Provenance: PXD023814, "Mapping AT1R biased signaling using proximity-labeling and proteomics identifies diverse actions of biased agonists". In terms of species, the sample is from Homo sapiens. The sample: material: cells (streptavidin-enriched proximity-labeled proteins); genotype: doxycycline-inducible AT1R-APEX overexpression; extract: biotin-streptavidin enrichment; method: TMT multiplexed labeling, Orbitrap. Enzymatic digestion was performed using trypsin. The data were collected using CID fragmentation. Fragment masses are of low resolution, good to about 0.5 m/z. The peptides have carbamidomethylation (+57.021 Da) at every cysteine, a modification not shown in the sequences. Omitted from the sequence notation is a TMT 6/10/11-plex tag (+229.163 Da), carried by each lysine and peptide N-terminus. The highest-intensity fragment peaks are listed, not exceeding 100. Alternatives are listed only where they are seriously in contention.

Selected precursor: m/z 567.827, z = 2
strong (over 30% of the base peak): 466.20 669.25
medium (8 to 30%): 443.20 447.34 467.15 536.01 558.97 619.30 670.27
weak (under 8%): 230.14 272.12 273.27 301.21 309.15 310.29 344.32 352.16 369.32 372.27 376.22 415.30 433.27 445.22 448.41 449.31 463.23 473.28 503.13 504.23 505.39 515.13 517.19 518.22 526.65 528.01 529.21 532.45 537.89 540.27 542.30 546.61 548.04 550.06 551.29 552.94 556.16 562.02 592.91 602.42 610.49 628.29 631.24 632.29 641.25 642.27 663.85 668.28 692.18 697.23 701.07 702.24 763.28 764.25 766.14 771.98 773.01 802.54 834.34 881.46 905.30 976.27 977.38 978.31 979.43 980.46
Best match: AAAPEPPPR, high
Mods: only the fixed ones
Calculated mass: 1133.6396 Da
Bonds covered: 4 of 8
Taxon: Homo sapiens
Observed mass: 1133.639 Da
Termini: one end was not made by the enzyme
Residues the ladder does not order: P4-E5, P6-R9
Fragment matches: 301.21 b(1)+, 372.27 b(2)+, 443.20 b(3)+, 449.31 y(4)-NH3+, 466.20 y(4)+, 467.15 y(4)+ isotope, 558.97 precursor-H2O++, 641.25 a(5)+, 669.25 b(5)+, 670.27 b(5)+ isotope, 692.18 y(6)+, 763.28 y(7)+, 764.25 y(7)+ isotope, 834.34 y(8)+